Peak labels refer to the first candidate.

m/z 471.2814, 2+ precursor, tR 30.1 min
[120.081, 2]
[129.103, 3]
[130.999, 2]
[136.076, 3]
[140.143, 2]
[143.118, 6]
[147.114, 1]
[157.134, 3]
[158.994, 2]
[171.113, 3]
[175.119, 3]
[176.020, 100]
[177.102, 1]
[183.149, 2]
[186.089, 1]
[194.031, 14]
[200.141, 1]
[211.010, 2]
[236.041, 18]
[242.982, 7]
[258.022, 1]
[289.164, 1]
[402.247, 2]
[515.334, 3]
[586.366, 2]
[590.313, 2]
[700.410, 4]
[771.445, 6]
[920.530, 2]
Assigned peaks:
- 175.119: y1 +R
- 289.164: y2 +N
- 402.247: y3 +I
- 515.334: y4 +L
- 586.366: y5 +A
- 700.410: y6 +N
- 771.445: y7 +A
- 171.113: b2 +GI
- 143.118: a2
Ranking:
  GIANALINR [90%]
Modifications: none; Formula: C40H72N14O12; Theoretical neutral mass: 940.5454 Da; Error: +3.0 ppm; Bonds covered: 7 of 8; Neutral mass: 940.548 Da

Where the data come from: The digesting enzyme was trypsin. Fragmentation: HCD; instrument: LTQ Orbitrap Elite.